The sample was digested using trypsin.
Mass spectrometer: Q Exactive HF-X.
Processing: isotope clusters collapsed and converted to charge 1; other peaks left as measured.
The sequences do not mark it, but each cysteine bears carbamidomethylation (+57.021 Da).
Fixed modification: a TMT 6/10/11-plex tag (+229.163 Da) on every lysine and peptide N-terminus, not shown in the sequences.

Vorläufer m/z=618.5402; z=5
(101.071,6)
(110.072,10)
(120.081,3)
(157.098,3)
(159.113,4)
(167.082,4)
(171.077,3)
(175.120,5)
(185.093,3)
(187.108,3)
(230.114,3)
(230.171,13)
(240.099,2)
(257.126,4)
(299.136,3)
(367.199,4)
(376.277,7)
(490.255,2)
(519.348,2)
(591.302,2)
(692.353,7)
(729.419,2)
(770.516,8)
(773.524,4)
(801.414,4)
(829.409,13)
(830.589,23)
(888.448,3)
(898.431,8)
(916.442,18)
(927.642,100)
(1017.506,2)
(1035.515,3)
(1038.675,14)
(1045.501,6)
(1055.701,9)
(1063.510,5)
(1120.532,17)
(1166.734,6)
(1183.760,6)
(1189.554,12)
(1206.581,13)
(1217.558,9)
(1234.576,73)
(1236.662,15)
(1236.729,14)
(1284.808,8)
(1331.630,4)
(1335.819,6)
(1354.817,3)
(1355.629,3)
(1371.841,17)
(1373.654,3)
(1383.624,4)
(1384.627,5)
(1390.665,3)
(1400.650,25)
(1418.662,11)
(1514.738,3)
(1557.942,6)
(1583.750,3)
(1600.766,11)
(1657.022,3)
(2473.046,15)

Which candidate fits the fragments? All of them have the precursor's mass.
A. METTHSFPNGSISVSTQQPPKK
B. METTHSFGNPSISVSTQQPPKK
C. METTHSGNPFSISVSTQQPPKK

Answer: B

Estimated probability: 99%
Peaks accounted for:
927.642 y4
1234.576 b9
1400.650 b11-H2O
830.589 y3
916.442 b6
1120.532 b8
1371.841 y8
1038.675 y5-NH3
1206.581 a9
230.171 whole tag
829.409 b5
1600.766 b13-H2O
1418.662 b11
110.072 immonium H
1055.701 y5
1217.558 b9-NH3
898.431 b6-H2O
1284.808 y7
376.277 y1
692.353 b4
1557.942 y10
1183.760 y6
1045.501 b7-H2O
1166.734 y6-NH3
101.071 immonium Q
1063.510 b7
1331.630 b10
167.082 internal PS-H2O
159.113 internal SV-CO
801.414 a5
257.126 internal QQ
1390.665 a11
187.108 internal SV
1354.817 y8-NH3
230.114 internal TQ
888.448 a6
157.098 internal PS-CO
185.093 internal PS
299.136 internal NPS
1035.515 a7
120.081 immonium F
490.255 b2
1017.506 b17^2+
591.302 b3